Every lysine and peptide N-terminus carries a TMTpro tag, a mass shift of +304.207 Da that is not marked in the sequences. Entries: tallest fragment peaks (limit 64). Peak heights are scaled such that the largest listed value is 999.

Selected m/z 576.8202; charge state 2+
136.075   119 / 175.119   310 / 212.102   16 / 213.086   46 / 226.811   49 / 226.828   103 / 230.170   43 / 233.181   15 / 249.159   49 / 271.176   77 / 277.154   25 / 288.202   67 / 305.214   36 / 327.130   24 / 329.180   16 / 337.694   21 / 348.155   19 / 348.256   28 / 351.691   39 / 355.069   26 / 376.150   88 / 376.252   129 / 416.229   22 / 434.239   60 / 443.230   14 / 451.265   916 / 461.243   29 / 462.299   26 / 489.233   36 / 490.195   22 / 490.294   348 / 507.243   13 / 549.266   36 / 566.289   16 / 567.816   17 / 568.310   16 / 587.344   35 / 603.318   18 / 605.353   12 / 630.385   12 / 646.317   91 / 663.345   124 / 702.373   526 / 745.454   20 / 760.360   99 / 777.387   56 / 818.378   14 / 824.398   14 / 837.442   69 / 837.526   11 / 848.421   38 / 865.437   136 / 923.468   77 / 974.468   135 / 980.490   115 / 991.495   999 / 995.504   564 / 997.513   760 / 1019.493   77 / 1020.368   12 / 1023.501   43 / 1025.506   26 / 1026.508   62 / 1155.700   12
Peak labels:
ion	m/z
immonium Y	136.075
y_1	175.119
internal NP	212.102
internal PD	213.086
internal YL-CO	249.159
y_2-NH3	271.176
internal YL	277.154
y_2	288.202
intact tag	305.214
internal NPD	327.130
a_1	348.256
internal PDY	376.150
b_1	376.252
y_3-NH3	434.239
y_3	451.265
a_2	462.299
internal PDYL	489.233
internal NPDY	490.195
b_2	490.294
y_4-NH3	549.266
y_4	566.289
parent-H2O++	567.816
parent-NH3++	568.310
b_3	587.344
y_5-NH3	646.317
y_5	663.345
b_4	702.373
y_6-NH3	760.360
y_6	777.387
a_5	837.442
b_5	865.437
Candidate peptides:
#1 ANPDYLR | 99%
Formula: C45[13C]7H82N12[15N]2O15; Backbone bonds with an ion: 6 of 6; Order not fixed by the main ion series: none

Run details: The digestion used trypsin. Instrument used: Orbitrap Fusion Lumos.